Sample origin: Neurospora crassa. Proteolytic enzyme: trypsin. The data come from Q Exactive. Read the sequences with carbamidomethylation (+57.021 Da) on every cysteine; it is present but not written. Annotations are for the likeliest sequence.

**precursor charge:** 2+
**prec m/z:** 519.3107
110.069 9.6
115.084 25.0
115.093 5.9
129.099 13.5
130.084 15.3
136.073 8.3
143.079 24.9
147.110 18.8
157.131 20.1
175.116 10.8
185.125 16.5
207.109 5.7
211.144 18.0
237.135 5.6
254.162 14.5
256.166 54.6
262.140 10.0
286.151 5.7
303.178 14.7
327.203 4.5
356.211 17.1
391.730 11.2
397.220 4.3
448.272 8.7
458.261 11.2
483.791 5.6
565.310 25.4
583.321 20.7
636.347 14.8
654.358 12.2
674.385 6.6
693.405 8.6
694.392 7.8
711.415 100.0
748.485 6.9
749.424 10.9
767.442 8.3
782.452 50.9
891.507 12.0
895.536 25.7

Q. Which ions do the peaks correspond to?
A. 262.140 -> y2, 458.261 -> y4, 711.415 -> y6, 356.211 -> y6^2, 782.452 -> y7, 391.730 -> y7^2, 895.536 -> y8, 448.272 -> y8^2, 483.791 -> y9^2, 143.079 -> b2, 256.166 -> b3, 327.203 -> b4, 891.507 -> b9, 130.084 -> y1-NH3, 693.405 -> y6-H2O, 694.392 -> y6-NH3, 254.162 -> int. PR, 565.310 -> int. PRPVD

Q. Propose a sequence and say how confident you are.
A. AALAPRPVDK - 99%